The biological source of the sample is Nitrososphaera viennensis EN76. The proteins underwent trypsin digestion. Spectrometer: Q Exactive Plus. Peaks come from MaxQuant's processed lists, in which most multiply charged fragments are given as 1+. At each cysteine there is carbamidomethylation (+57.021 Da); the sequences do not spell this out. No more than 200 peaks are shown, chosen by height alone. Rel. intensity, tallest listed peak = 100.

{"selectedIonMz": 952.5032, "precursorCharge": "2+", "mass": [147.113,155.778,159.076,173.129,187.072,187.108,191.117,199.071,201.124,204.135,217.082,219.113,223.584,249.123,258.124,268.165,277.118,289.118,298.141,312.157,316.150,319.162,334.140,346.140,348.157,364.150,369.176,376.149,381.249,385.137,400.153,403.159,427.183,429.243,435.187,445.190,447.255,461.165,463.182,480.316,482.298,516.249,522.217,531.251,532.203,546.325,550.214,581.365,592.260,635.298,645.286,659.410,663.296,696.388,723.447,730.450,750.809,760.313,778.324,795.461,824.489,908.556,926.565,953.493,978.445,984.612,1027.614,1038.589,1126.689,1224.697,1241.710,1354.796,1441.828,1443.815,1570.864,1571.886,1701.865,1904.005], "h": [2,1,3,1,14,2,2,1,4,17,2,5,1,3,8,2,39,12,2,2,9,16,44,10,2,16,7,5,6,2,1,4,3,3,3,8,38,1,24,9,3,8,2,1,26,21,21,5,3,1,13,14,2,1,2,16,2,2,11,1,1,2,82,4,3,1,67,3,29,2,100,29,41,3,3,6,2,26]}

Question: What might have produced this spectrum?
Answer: DAFESIDVTPVALVKDGK (99%)

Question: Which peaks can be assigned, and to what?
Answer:
- 1241.710: y12
- 926.565: y9
- 1027.614: y10
- 334.140: b3
- 1441.828: y14
- 277.118: int(FE)
- 447.255: y4
- 1354.796: y13
- 1126.689: y11
- 532.203: b5-H2O
- 1904.005: precursor
- 463.182: b4
- 546.325: y5
- 550.214: b5
- 204.135: y2
- 730.450: y7
- 364.150: int(FES)
- 319.162: y3
- 187.072: b2
- 659.410: y6
- 645.286: b6-H2O
- 778.324: b7
- 346.140: int(FES-H2O)
- 480.316: int(PVALV)
- 316.150: int(SID)
- 445.190: int(ESID)
- 381.249: int(PVAL)
- 219.113: int(AF)
- 201.124: int(SI)
- 429.243: y4-H2O
- 435.187: a4
- 978.445: b9
- 1570.864: y15
- 249.123: int(FE-CO)
- 159.076: a2
- 268.165: int(PVA)
- 348.157: int(AFE)
- 760.313: b7-H2O
- 217.082: int(ES)
- 663.296: b6
- 908.556: y9-H2O
- 522.217: a5
- 191.117: int(AF-CO)
- 298.141: int(SID-H2O)
- 187.108: y2-NH3
- 147.113: y1
- 173.129: int(SI-CO)
- 199.071: int(ES-H2O)

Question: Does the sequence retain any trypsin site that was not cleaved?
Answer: 1 (after K15).

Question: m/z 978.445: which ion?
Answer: The peak at m/z 978.445 belongs to b9, i.e. the first 9 residues (DAFESIDVT), charge 1+.